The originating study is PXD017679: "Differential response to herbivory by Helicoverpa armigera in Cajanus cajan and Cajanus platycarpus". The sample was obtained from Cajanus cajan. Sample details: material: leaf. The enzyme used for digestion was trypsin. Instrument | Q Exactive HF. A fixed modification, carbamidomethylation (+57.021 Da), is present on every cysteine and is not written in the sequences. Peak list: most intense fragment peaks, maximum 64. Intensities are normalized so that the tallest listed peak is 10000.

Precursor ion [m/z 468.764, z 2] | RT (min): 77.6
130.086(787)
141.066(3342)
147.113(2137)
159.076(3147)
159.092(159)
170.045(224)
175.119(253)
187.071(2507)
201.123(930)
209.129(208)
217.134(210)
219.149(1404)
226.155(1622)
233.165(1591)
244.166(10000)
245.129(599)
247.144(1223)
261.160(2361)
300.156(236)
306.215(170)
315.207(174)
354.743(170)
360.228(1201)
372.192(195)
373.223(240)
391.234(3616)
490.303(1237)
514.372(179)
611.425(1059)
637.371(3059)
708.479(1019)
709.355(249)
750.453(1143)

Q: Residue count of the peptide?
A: Peptide length = 8 residues.

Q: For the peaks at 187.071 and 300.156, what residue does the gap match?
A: The separation is 113.085, consistent with leucine or isoleucine (L/I) at residue mass 113.084.

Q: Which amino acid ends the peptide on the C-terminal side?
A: K = lysine.

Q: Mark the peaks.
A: 147.113 y1+, 244.166 y2+, 391.234 y3+, 490.303 y4+, 637.371 y5+, 750.453 y6+, 187.071 b2+, 300.156 b3+, 130.086 y1-NH3+, 226.155 y2-H2O+, 373.223 y3-H2O+, 159.076 a2+, 217.134 int(FP-CO), 219.149 int(FV-CO), 233.165 int(IF-CO), 245.129 int(FP), 247.144 int(FV), 261.160 int(IF), 360.228 int(IFV)

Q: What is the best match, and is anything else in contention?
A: GEIFVFPK - 99%

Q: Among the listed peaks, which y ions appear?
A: y1, y2, y3, y4, y5 and y6.

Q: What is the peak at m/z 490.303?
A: The peak at m/z 490.303 belongs to y4+, i.e. the last 4 residues (VFPK), charge 1+.

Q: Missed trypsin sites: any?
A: Count: 0.